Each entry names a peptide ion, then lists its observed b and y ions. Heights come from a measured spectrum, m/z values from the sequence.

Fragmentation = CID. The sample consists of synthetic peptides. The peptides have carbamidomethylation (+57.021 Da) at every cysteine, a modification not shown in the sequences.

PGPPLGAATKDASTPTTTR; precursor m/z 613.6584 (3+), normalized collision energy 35
  175.119 [2] "y1"
  189.111 [1] "y3^2+"
  252.134 [9] "b3"
  276.167 [6] "y2"
  288.161 [14] "y5^2+"
  338.685 [6] "y6^2+"
  349.187 [7] "b4"
  377.214 [7] "y3"
  382.201 [5] "y7^2+"
  462.271 [24] "b5"
  475.233 [6] "y9^2+"
  478.262 [9] "y4"
  503.272 [38] "b11^2+"
  519.293 [14] "b6"
  539.280 [37] "y10^2+"
  575.315 [94] "y5"
  582.306 [40] "b13^2+"
  589.804 [13] "y11^2+"
  590.330 [31] "b7"
  625.323 [10] "y12^2+"
  660.841 [6] "y13^2+"
  661.367 [22] "b8"
  676.362 [27] "y6"
  681.357 [6] "b15^2+"
  689.352 [30] "y14^2+"
  762.414 [11] "b9"
  763.394 [40] "y7"
  782.404 [11] "b17^2+"
  794.420 [90] "y16^2+"
  832.928 [4] "b18^2+"
  834.432 [28] "y8"
  842.947 [96] "y17^2+"
  871.458 [100] "y18^2+"
  890.509 [8] "b10"
  949.458 [27] "y9"
  1005.536 [3] "b11"
  1076.573 [5] "b12"
  1077.553 [2] "y10"
  1163.605 [1] "b13"
  1178.601 [1] "y11"
  1249.638 [1] "y12"
  1264.653 [2] "b14"
  1462.754 [1] "b16"

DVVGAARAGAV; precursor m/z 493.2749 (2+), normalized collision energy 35
  189.123 [5] "y2"
  215.103 [30] "b2"
  246.145 [2] "y3"
  308.182 [1] "y7^2+"
  314.171 [24] "b3"
  317.182 [10] "y4"
  335.188 [1] "b7^2+"
  336.693 [1] "y8^2+"
  371.193 [7] "b4"
  386.227 [100] "y9^2+"
  399.217 [4] "b9^2+"
  434.735 [42] "b10^2+"
  435.761 [17] "y10^2+"
  442.230 [23] "b5"
  473.283 [14] "y5"
  513.267 [9] "b6"
  544.320 [38] "y6"
  615.357 [14] "y7"
  669.368 [19] "b7"
  672.379 [88] "y8"
  740.405 [6] "b8"
  771.447 [36] "y9"
  797.426 [14] "b9"
  868.464 [20] "b10"
  870.516 [1] "y10"

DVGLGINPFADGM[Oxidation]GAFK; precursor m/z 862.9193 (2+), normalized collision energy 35
  272.124 [6] "b3"
  294.181 [9] "y2"
  365.218 [2] "y3"
  385.208 [4] "b4"
  406.684 [2] "y8^2+"
  422.240 [7] "y4"
  442.230 [9] "b5"
  480.218 [3] "y9^2+"
  528.745 [10] "y10^2+"
  555.314 [22] "b6"
  569.275 [4] "y5"
  585.766 [6] "y11^2+"
  626.297 [17] "y6"
  642.308 [13] "y12^2+"
  669.357 [29] "b7"
  670.819 [8] "y13^2+"
  727.361 [32] "y14^2+"
  741.324 [30] "y7"
  755.872 [35] "y15^2+"
  766.409 [5] "b8"
  805.406 [9] "y16^2+"
  812.361 [17] "y8"
  913.478 [9] "b9"
  959.429 [7] "y9"
  984.515 [9] "b10"
  1056.482 [100] "y10"
  1099.542 [12] "b11"
  1156.563 [2] "b12"
  1170.525 [74] "y11"
  1283.609 [14] "y12"
  1303.599 [7] "b13"
  1340.630 [37] "y13"
  1360.620 [2] "b14"
  1431.657 [16] "b15"
  1453.714 [2] "y14"
  1510.736 [2] "y15"
  1578.726 [13] "b16"

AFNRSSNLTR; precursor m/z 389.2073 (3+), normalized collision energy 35
  175.119 [3] "y1"
  195.129 [1] "y3^2+"
  219.113 [9] "b2"
  245.132 [2] "b4^2+"
  252.150 [2] "y4^2+"
  276.167 [11] "y2"
  288.648 [2] "b5^2+"
  295.666 [1] "y5^2+"
  332.164 [4] "b6^2+"
  333.156 [1] "b3"
  339.182 [5] "y6^2+"
  389.186 [1] "b7^2+"
  389.251 [1] "y3"
  417.233 [3] "y7^2+"
  445.728 [5] "b8^2+"
  474.254 [100] "y8^2+"
  489.257 [1] "b4"
  496.251 [1] "b9^2+"
  503.294 [10] "y4"
  547.789 [9] "y9^2+"
  576.289 [1] "b5"
  590.326 [1] "y5"
  663.321 [2] "b6"
  677.358 [1] "y6"
  777.364 [1] "b7"
  833.459 [1] "y7"
  890.448 [1] "b8"

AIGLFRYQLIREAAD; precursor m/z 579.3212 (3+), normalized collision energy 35
  185.128 [5] "b2"
  205.082 [1] "y2"
  242.150 [3] "b3"
  276.119 [1] "y3"
  281.135 [1] "y5^2+"
  337.677 [1] "y6^2+"
  355.234 [3] "b4"
  394.219 [1] "y7^2+"
  405.162 [1] "y4"
  411.237 [1] "b7^2+"
  458.248 [1] "y8^2+"
  475.266 [3] "b8^2+"
  502.302 [2] "b5"
  531.808 [2] "b9^2+"
  539.780 [1] "y9^2+"
  561.263 [5] "y5"
  588.350 [1] "b10^2+"
  617.831 [3] "y10^2+"
  658.404 [1] "b6"
  666.401 [2] "b11^2+"
  674.347 [3] "y6"
  691.365 [42] "y11^2+"
  730.922 [1] "b12^2+"
  747.907 [6] "y12^2+"
  766.441 [16] "b13^2+"
  776.418 [100] "y13^2+"
  787.431 [3] "y7"
  801.959 [29] "b14^2+"
  821.467 [1] "b7"
  832.960 [1] "y14^2+"
  915.489 [1] "y8"
  949.525 [1] "b8"
  1062.609 [1] "b9"
  1078.553 [1] "y9"
  1234.654 [1] "y10"

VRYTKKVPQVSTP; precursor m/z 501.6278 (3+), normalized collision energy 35
  210.124 [1] "b3^2+"
  217.118 [2] "y2"
  256.177 [1] "b2"
  304.150 [1] "y3"
  388.742 [1] "b6^2+"
  403.219 [1] "y4"
  419.240 [1] "b3"
  428.250 [1] "y8^2+"
  438.277 [4] "b7^2+"
  486.803 [1] "b8^2+"
  492.298 [1] "y9^2+"
  520.288 [1] "b4"
  531.277 [1] "y5"
  542.822 [1] "y10^2+"
  550.832 [2] "b9^2+"
  600.367 [6] "b10^2+"
  624.353 [1] "y11^2+"
  628.330 [1] "y6"
  643.883 [11] "b11^2+"
  648.383 [1] "b5"
  694.406 [100] "b12^2+"
  702.404 [1] "y12^2+"
  727.398 [1] "y7"
  776.478 [1] "b6"
  855.493 [1] "y8"
  875.546 [1] "b7"
  1199.726 [1] "b10"

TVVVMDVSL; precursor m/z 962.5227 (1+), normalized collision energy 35
  300.192 [3] "b3"
  318.202 [1] "y3"
  399.260 [8] "b4"
  433.229 [1] "y4"
  530.301 [6] "b5"
  564.270 [12] "y5"
  645.328 [46] "b6"
  663.338 [9] "y6"
  744.396 [100] "b7"
  762.407 [6] "y7"
  831.428 [70] "b8"
  861.475 [1] "y8"

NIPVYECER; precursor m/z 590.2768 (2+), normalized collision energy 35
  228.134 [19] "b2"
  304.162 [1] "y2"
  325.187 [1] "b3"
  424.255 [1] "b4"
  428.187 [1] "y6^2+"
  464.192 [1] "y3"
  476.713 [98] "y7^2+"
  533.255 [1] "y8^2+"
  716.361 [1] "b6"
  756.298 [3] "y5"
  855.367 [1] "y6"
  876.392 [1] "b7"
  952.419 [100] "y7"
  1005.435 [1] "b8"

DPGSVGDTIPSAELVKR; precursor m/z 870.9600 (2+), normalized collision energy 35
  270.108 [1] "b3"
  303.214 [1] "y2"
  357.140 [3] "b4"
  402.282 [2] "y3"
  450.269 [3] "y8^2+"
  456.209 [11] "b5"
  513.230 [6] "b6"
  515.366 [6] "y4"
  557.335 [2] "y10^2+"
  628.257 [8] "b7"
  643.359 [6] "y12^2+"
  644.409 [4] "y5"
  715.446 [4] "y6"
  729.305 [11] "b8"
  736.409 [6] "y14^2+"
  764.920 [16] "y15^2+"
  802.478 [4] "y7"
  813.446 [100] "y16^2+"
  842.389 [58] "b9"
  899.531 [49] "y8"
  939.442 [3] "b10"
  1012.615 [8] "y9"
  1026.474 [2] "b11"
  1097.511 [3] "b12"
  1113.663 [15] "y10"
  1226.554 [1] "b13"
  1228.690 [5] "y11"
  1285.711 [16] "y12"
  1339.638 [1] "b14"
  1384.779 [3] "y13"
  1438.706 [1] "b15"
  1471.812 [1] "y14"
  1528.833 [1] "y15"
  1566.801 [1] "b16"

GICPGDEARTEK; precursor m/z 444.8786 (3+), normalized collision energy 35
  147.113 [1] "y1"
  171.113 [9] "b2"
  189.105 [1] "y3^2+"
  267.156 [1] "y4^2+"
  276.155 [1] "y2"
  331.143 [16] "b3"
  367.196 [1] "y6^2+"
  377.203 [1] "y3"
  424.709 [1] "y7^2+"
  428.196 [1] "b4"
  453.220 [1] "y8^2+"
  485.218 [1] "b5"
  533.304 [1] "y4"
  581.761 [100] "y10^2+"
  593.761 [1] "b11^2+"
  600.245 [1] "b6"
  604.341 [1] "y5"
  638.304 [1] "y11^2+"
  729.287 [1] "b7"
  733.384 [1] "y6"
  800.324 [1] "b8"
  848.411 [1] "y7"
  905.432 [1] "y8"
  1002.485 [1] "y9"
  1057.473 [1] "b10"

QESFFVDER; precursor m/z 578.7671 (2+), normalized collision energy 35
  175.119 [3] "y1"
  258.108 [11] "b2"
  304.162 [26] "y2"
  333.166 [1] "y5^2+"
  345.140 [4] "b3"
  406.701 [4] "y6^2+"
  419.188 [100] "y3"
  450.217 [4] "y7^2+"
  492.209 [3] "b4"
  518.257 [75] "y4"
  639.277 [2] "b5"
  665.325 [91] "y5"
  738.346 [3] "b6"
  812.394 [11] "y6"
  853.373 [6] "b7"
  899.426 [34] "y7"
  982.415 [3] "b8"
  1028.468 [1] "y8"

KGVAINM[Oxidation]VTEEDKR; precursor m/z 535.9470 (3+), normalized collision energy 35
  152.111 [1] "y2^2+"
  175.119 [3] "y1"
  186.124 [1] "b2"
  209.624 [1] "y3^2+"
  235.160 [1] "b5^2+"
  274.145 [1] "y4^2+"
  285.192 [2] "b3"
  292.182 [1] "b6^2+"
  303.214 [31] "y2"
  338.667 [1] "y5^2+"
  356.229 [4] "b4"
  365.699 [12] "b7^2+"
  389.190 [8] "y6^2+"
  415.234 [1] "b8^2+"
  418.241 [3] "y3"
  438.725 [2] "y7^2+"
  465.758 [6] "b9^2+"
  469.313 [6] "b5"
  512.242 [3] "y8^2+"
  530.279 [2] "b10^2+"
  547.283 [5] "y4"
  569.264 [4] "y9^2+"
  583.356 [6] "b6"
  594.800 [3] "b11^2+"
  625.806 [4] "y10^2+"
  652.314 [9] "b12^2+"
  661.324 [15] "y11^2+"
  676.326 [12] "y5"
  710.859 [12] "y12^2+"
  716.361 [1] "b13^2+"
  730.392 [14] "b7"
  739.369 [100] "y13^2+"
  777.374 [30] "y6"
  829.460 [7] "b8"
  876.442 [5] "y7"
  930.508 [3] "b9"
  1023.478 [1] "y8"
  1059.550 [1] "b10"
  1137.521 [1] "y9"
  1188.593 [1] "b11"
  1250.604 [1] "y10"
  1303.620 [3] "b12"
  1321.642 [1] "y11"

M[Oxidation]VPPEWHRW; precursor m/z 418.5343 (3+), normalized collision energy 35
  181.103 [1] "y2^2+"
  205.097 [1] "y1"
  247.111 [6] "b2"
  249.632 [1] "y3^2+"
  342.672 [5] "y4^2+"
  344.164 [1] "b3"
  361.198 [1] "y2"
  407.193 [1] "y5^2+"
  441.217 [1] "b4"
  447.202 [1] "b7^2+"
  455.720 [3] "y6^2+"
  498.257 [1] "y3"
  504.246 [100] "y7^2+"
  525.253 [1] "b8^2+"
  553.780 [1] "y8^2+"
  570.259 [1] "b5"
  684.336 [1] "y4"
  756.339 [1] "b6"
  813.379 [1] "y5"
  910.432 [1] "y6"

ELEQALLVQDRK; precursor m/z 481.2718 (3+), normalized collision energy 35
  152.111 [1] "y2^2+"
  209.624 [1] "y3^2+"
  243.134 [3] "b2"
  273.653 [9] "y4^2+"
  303.214 [1] "y2"
  323.188 [12] "y5^2+"
  372.177 [1] "b3"
  379.730 [42] "y6^2+"
  436.272 [33] "y7^2+"
  471.790 [100] "y8^2+"
  500.235 [1] "b4"
  535.819 [89] "y9^2+"
  600.341 [62] "y10^2+"
  648.351 [1] "b11^2+"
  656.883 [1] "y11^2+"
  896.509 [1] "b8"